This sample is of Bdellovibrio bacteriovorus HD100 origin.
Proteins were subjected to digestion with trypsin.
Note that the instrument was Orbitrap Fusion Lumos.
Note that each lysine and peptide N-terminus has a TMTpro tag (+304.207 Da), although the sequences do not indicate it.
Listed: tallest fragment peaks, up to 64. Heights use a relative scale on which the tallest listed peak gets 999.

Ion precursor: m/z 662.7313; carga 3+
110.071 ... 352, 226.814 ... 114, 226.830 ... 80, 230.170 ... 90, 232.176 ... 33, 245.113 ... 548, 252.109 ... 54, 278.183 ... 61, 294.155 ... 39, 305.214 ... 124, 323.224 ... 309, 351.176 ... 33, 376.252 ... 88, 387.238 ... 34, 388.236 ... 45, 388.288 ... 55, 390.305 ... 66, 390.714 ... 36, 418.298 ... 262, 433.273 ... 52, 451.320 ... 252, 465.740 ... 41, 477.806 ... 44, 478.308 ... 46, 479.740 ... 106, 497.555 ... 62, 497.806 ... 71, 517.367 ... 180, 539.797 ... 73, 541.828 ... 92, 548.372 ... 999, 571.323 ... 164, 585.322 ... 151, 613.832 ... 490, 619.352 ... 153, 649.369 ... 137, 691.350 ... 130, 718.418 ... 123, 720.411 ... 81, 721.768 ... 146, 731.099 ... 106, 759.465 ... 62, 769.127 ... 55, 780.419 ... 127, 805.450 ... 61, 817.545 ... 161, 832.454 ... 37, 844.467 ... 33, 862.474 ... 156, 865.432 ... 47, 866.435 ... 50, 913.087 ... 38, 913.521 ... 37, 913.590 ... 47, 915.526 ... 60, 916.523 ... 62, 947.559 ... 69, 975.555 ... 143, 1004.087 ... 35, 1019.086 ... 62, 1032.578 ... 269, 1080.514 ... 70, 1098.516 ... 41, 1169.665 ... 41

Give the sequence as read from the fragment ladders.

For precursor m/z 662.7313 and charge 3+: neutral mass 1985.172 Da.

y ions in order from the C-terminus, measured from water plus a proton (19.018):
y1 451.320: +432.302 = K(+304.21)
y2 548.372: +97.052 = P
y? 817.545: +269.173 = a gap consistent with L/I + R
The last y ion falls 1168.63 short of MH+, which corresponds to residues not identified by this step

b fragments, read from the N-terminus, starting with one proton (1.007):
b1 376.252: +375.245 = A with the terminal +304.21
b2 433.273: +57.021 = G
b3 619.352: +186.079 = W
b4 718.418: +99.066 = V
b5 805.450: +87.032 = S
b6 862.474: +57.024 = G
b7 975.555: +113.081 = L/I
b8 1032.578: +57.023 = G

Across the two ladders, b 1032.578 to the complement of y 817.545: 137.06 = H

Putting the steps together: AGWVSGLGH[gap 269.173]PK. This is not a full sequence. L = Leu or Ile.

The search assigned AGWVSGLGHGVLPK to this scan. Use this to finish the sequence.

269.173 Da is GVL, whose residues add up to 269.174.
The whole peptide comes to 1985.171 Da, against 1985.172 measured.

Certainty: 99%
Labelled peaks:
- imm H, 110.071
- int. GHG, 252.109
- int. HGV, 294.155
- intact tag, 305.214
- int. GHGV, 351.176
- b1, 376.252
- b2, 433.273
- y1, 451.320
- y6^2+, 477.806
- y6^2+ isotope, 478.308
- y7-NH3^2+, 497.806
- y2, 548.372
- b9^2+, 585.322
- b10^2+, 613.832
- b3, 619.352
- b4, 718.418
- b5, 805.450
- y5, 817.545
- b6-H2O, 844.467
- b6, 862.474
- a7, 947.559
- b7, 975.555
- b8, 1032.578